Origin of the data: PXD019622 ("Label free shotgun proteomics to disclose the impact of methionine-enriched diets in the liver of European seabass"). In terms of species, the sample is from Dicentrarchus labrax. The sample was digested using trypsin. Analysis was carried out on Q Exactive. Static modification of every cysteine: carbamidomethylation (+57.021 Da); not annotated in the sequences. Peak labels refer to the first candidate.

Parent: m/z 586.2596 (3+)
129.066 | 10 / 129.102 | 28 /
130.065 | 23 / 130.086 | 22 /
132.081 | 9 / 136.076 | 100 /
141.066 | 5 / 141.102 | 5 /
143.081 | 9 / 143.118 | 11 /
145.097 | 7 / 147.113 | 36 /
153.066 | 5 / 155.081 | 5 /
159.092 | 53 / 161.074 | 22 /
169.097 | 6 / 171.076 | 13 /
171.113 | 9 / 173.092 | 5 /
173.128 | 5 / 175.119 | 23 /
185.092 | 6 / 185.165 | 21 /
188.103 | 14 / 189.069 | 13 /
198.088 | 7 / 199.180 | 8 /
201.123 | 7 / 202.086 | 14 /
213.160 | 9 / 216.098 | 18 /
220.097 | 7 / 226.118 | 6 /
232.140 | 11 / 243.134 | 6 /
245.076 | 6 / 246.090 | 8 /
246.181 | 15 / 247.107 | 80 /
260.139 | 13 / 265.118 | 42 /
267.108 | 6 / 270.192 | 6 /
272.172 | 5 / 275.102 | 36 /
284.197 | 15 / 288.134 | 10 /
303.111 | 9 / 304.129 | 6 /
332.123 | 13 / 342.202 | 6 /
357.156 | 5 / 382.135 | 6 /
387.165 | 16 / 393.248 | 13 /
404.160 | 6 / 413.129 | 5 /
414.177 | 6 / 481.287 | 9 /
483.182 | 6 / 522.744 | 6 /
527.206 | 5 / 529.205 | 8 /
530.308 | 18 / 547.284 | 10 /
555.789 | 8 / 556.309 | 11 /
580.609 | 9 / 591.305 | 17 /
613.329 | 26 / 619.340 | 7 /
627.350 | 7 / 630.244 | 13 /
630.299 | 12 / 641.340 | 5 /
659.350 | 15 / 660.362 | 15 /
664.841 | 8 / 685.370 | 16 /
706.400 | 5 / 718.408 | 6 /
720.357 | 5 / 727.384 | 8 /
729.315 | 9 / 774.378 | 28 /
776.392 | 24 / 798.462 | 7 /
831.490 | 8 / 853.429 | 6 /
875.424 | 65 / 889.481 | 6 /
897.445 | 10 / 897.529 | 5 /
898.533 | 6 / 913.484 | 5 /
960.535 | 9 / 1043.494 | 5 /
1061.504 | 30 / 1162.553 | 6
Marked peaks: 136.076 (imm. Y), 875.424 (y7), 159.092 (imm. W), 265.118 (a2), 275.102 (b2-H2O), 147.113 (y1), 1061.504 (y8), 129.102 (y1-H2O), 774.378 (y6), 130.086 (y1-NH3), 530.308 (y4), 246.181 (y2), 659.350 (y5), 332.123 (b3-H2O), 393.248 (y3), 303.111 (int GMN), 529.205 (int DEHF), 483.182 (int TDEH), 414.177 (int EHF), 1162.553 (y9), 404.160 (int GMNT), 382.135 (int DEH), 522.744 (y8-NH3^2+), 1043.494 (y8-H2O), 641.340 (y5-H2O)
Likeliest peptide: EYGMNTWTDEHFVK (99%)
PTMs: none
Elemental formula: C79H109N19O25S
Precursor error: +0.4 ppm
Bonds covered: 9 of 13